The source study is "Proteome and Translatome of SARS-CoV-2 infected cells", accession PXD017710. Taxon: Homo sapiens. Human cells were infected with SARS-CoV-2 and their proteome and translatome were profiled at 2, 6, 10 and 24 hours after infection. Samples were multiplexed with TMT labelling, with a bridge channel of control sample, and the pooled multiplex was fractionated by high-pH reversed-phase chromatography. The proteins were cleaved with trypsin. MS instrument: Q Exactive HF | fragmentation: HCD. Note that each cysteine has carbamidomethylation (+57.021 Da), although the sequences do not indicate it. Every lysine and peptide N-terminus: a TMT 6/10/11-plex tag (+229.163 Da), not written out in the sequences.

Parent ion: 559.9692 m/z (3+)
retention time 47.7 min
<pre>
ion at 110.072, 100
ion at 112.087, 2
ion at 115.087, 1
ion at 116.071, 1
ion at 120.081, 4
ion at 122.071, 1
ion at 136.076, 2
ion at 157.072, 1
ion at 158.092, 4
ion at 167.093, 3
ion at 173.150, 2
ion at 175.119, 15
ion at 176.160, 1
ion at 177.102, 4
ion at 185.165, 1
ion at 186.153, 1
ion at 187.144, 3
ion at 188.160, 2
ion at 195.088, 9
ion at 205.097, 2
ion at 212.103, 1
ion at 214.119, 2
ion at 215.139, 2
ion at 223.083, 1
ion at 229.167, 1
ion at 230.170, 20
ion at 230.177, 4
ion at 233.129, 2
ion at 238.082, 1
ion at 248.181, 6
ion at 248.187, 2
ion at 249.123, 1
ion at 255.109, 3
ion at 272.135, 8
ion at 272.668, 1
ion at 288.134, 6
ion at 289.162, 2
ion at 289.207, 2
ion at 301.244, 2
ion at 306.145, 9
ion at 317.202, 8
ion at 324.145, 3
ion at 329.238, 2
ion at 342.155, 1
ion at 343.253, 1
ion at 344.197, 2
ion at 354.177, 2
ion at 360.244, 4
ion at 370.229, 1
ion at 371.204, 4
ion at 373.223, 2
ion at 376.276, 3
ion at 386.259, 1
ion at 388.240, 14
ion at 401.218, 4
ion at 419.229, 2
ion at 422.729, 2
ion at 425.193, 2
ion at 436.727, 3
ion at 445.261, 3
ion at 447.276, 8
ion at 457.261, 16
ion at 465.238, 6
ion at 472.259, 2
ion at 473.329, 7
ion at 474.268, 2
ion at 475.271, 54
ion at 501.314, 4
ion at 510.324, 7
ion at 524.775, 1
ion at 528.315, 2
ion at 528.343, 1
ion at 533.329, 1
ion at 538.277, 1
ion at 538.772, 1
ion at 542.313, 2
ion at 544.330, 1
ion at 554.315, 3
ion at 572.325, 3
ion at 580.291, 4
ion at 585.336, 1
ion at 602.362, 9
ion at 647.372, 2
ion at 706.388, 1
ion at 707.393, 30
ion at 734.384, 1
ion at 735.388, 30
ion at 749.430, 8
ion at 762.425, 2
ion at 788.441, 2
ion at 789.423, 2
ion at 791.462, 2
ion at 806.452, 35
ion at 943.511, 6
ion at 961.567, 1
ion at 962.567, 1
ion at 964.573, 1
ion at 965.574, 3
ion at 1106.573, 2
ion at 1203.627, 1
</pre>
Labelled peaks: 175.119: y1 +R; 289.162: y2 +N; 501.314: y4 +IV; 602.362: y5 +T; 749.430: y6 +F; 806.452: y7 +G; 943.511: y8 +H; 472.259: y8^2; 1106.573: y9 +Y; 1203.627: y10 +P; 317.202: b1 +S; 388.240: b2 +A; 475.271: b3 +S; 572.325: b4 +P; 735.388: b5 +Y; 436.727: b6^2 +H; 465.238: b7^2 +G; 538.772: b8^2 +F; 158.092: y1-NH3; 272.135: y2-NH3; 371.204: y3-NH3; 585.336: y5-NH3; 788.441: y7-H2O; 789.423: y7-NH3; 370.229: b2-H2O; 457.261: b3-H2O; 554.315: b4-H2O; 580.291: b9-H2O^2; 289.207: a1; 360.244: a2; 447.276: a3; 544.330: a4; 707.393: a5; 167.093: int. HG-CO; 177.102: int. GF-CO; 187.144: int. TI-CO; 195.088: int. HG; 205.097: int. GF; 214.119: int. VN; 215.139: int. TI; 249.123: int. FT; 288.134: int. GFT-H2O; 306.145: int. GFT; 342.155: int. HGF; 419.229: int. GFTI; 110.072: Imm-H; 112.087: Imm-R-NH3; 120.081: Imm-F; 136.076: Imm-Y; 230.170: cleaved tag
Sequence: SASPYHGFTIVNR (99%)
Modifications: only the fixed ones
Intensity explained: 82%
Bonds covered: 11 of 12
Source protein: mRNA-decapping enzyme 1A (DCP1A, Q9NPI6)
Position in protein: 60-72
Protein's organism: Homo sapiens
Observed mass: 1676.886 Da
Order not fixed by the main ion series: I10-V11